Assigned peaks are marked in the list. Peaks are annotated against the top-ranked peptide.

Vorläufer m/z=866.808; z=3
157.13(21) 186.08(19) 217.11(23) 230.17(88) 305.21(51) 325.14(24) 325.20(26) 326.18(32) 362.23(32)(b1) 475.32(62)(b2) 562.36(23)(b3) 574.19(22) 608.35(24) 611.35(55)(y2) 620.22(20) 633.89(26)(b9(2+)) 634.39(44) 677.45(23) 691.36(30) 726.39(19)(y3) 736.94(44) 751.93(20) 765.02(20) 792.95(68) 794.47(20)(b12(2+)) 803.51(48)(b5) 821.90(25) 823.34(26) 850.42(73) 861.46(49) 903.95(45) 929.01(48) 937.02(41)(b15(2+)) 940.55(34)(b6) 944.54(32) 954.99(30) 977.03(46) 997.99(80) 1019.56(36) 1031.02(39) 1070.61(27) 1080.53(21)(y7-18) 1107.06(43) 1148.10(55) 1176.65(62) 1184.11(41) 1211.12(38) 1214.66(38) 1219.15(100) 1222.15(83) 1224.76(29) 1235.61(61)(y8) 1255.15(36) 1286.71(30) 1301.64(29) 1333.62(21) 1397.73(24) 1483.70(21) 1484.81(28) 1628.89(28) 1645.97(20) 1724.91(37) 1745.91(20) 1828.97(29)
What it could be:
#1 (tmtpro)-GLSLQHIGRPHSGIDDC(cam)K(tmtpro), 99%
Modifications: a TMTpro tag on the N-terminus, carbamidomethylation on C17 and a TMTpro tag on K18
Calculated monoisotopic mass: 2597.3993 Da
Share of listed intensity explained: 18%
Bonds covered: 10 of 17
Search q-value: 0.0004
Source protein: ERI1 exoribonuclease 3 (ERI3, O43414)
Protein positions: 297-314
Measured neutral mass: 2597.402 Da
Order taken from the database: L4-Q5, I7-R9, H11-S12, G13-D15, C17-K18

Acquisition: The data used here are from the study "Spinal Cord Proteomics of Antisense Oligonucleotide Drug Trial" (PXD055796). Organism(s): Homo sapiens. The sample: run type: fraction series; material: spinal cord tissue; extract: high-pH reversed-phase peptide fraction; fraction: 05. Peptides were generated by digestion with trypsin. Instrument = Orbitrap Astral; fragmentation = HCD.